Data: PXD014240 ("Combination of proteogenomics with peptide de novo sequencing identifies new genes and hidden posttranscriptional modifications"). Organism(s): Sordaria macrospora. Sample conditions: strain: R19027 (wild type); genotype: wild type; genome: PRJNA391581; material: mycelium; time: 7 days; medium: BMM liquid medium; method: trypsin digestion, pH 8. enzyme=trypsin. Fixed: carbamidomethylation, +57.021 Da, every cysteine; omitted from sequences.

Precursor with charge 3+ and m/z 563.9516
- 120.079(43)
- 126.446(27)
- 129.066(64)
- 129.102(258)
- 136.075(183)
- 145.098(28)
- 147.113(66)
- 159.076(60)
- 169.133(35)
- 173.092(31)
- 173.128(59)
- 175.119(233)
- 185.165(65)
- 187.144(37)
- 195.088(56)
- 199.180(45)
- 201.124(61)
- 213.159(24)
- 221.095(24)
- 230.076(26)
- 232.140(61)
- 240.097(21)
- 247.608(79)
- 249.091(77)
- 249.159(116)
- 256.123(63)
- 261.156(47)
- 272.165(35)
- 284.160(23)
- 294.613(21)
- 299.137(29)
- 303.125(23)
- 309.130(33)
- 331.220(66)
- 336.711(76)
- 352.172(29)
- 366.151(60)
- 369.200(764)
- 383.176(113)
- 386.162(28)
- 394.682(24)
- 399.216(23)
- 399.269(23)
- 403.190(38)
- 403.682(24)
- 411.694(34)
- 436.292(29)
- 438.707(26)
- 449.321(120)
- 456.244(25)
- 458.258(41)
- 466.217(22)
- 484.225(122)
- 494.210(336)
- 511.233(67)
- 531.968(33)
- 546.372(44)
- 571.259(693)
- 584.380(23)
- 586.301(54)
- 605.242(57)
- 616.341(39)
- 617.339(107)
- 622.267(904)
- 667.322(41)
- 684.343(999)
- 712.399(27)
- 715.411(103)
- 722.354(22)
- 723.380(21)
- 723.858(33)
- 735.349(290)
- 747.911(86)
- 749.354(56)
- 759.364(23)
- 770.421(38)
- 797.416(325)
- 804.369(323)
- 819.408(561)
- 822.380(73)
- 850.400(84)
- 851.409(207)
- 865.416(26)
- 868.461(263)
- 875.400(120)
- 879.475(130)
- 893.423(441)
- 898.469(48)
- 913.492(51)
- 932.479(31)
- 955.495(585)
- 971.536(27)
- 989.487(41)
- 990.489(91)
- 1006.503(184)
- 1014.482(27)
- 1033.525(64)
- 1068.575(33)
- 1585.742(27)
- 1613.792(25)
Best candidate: HGNGQQLSAIISDHGR
Match probability: 0.99
PTMs: none
Chemical formula: C69H112N26O24
Calculated monoisotopic mass: 1688.8343 Da
Backbone bonds with an ion: 14 of 15
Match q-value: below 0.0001
Neutral mass: 1688.833 Da
Annotated peaks: 159.076: internal-SA; 173.128: internal-LS-CO; 175.119: y1; 195.088: b2; 201.124: internal-LS; 232.140: y2; 247.608: b5^2; 303.125: b6-NH3^2; 309.130: b3; 352.172: y3-NH3; 366.151: b4; 369.200: y3; 399.216: y7^2; 411.694: b8^2; 466.217: y4-H2O; 484.225: y4; 494.210: b5; 571.259: y5; 605.242: b6-NH3; 622.267: b6; 667.322: y6-NH3; 684.343: y6; 735.349: b7; 749.354: b15-H2O^2; 797.416: y7; 804.369: b8-H2O; 822.380: b8; 868.461: y8; 875.400: b9-H2O; 893.423: b9; 955.495: y9; 989.487: b10-NH3; 1006.503: b10; 1068.575: y10